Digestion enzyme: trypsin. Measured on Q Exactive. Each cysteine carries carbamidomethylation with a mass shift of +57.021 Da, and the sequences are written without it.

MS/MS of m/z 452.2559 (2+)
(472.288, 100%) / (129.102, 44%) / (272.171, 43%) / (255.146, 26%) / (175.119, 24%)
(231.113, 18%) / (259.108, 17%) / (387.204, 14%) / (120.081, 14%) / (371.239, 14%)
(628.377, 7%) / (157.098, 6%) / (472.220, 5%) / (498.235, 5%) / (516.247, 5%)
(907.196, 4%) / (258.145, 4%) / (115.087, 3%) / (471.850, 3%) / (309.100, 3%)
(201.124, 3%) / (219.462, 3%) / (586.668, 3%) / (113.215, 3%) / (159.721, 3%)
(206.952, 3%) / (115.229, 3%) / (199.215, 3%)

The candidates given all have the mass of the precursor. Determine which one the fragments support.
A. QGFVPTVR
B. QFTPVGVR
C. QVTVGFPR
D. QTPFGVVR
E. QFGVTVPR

Result: E, QFGVTVPR.

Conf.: 99%
Fragment annotation: 120.081 -> immonium F, 129.102 -> int. GV-CO, 157.098 -> int. GV, 175.119 -> y1, 201.124 -> int. VT, 255.146 -> y2-NH3, 258.145 -> int. GVT, 259.108 -> b2-NH3, 272.171 -> y2, 371.239 -> y3, 472.288 -> y4, 516.247 -> b5-NH3, 628.377 -> y6